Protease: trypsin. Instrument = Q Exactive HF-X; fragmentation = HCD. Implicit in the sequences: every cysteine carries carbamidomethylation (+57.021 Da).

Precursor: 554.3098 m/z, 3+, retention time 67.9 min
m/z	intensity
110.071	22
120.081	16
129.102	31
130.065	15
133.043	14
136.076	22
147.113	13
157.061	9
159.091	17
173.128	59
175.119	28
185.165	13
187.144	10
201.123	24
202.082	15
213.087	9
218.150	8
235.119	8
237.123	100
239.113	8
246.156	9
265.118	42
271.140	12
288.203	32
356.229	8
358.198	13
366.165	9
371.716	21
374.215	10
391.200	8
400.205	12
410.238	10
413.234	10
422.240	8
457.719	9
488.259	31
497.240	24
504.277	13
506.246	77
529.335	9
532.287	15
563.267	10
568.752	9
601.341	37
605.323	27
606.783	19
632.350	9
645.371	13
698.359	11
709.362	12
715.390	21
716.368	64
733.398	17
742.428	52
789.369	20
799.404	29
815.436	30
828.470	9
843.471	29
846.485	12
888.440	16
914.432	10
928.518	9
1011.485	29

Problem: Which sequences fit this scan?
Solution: APHVQVTIVDLNQAR
Confidence: firm

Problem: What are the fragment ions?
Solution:
- y1, 175.119
- y2, 246.156
- y3, 374.215
- y4, 488.259
- y5, 601.341
- y6, 716.368
- y7, 815.436
- y8, 928.518
- b6, 632.350
- b7, 733.398
- b8, 846.485
- y6-18, 698.359
- b7-18, 715.390
- b7-18^2, 358.198
- b8-18, 828.470
- immonium H, 110.071
Likely interfering peptide: TYTPLAQWK (2+), giving y1 147.113, b2 265.118, b3 366.165, y4 532.287, y5 645.371, y6 742.428, y7 843.471